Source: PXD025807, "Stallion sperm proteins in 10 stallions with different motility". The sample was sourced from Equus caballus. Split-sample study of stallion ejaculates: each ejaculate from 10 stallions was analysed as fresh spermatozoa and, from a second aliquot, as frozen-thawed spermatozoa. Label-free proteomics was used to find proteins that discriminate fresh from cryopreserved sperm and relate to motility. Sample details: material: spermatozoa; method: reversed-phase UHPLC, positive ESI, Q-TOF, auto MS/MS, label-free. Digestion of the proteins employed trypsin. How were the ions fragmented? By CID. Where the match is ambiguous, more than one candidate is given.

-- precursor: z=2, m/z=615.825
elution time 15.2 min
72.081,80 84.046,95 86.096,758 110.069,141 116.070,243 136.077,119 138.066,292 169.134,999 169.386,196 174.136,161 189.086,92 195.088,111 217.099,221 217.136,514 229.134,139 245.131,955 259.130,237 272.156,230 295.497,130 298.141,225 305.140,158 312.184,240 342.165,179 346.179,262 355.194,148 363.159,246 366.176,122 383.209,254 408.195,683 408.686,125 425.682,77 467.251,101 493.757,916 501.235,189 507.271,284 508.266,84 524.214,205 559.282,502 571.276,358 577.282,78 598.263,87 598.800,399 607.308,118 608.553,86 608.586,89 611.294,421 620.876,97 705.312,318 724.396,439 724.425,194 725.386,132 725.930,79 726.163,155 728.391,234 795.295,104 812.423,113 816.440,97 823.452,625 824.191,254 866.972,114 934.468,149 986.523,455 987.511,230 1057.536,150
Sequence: LMYVINNAHR
Estimated probability: 0.99
Lower-ranked matches: none found
Modified residues: none | Chemical formula: C54H87N17O14S | Theoretical neutral mass: 1229.6339 Da | Organism: Equus caballus | Order taken from the database: H9-R10
Annotated peaks: {"72.081": "imm(V)", "86.096": "imm(L/I)", "110.069": "imm(H)", "136.077": "imm(Y)", "217.136": "a(2)", "245.131": "b(2)", "312.184": "y(2)", "383.209": "y(3)", "408.195": "b(3)", "493.757": "y(8) 2+", "507.271": "b(4)", "559.282": "y(9) 2+", "607.308": "p-NH3 2+", "611.294": "y(5)", "724.396": "y(6)", "823.452": "y(7)", "986.523": "y(8)"}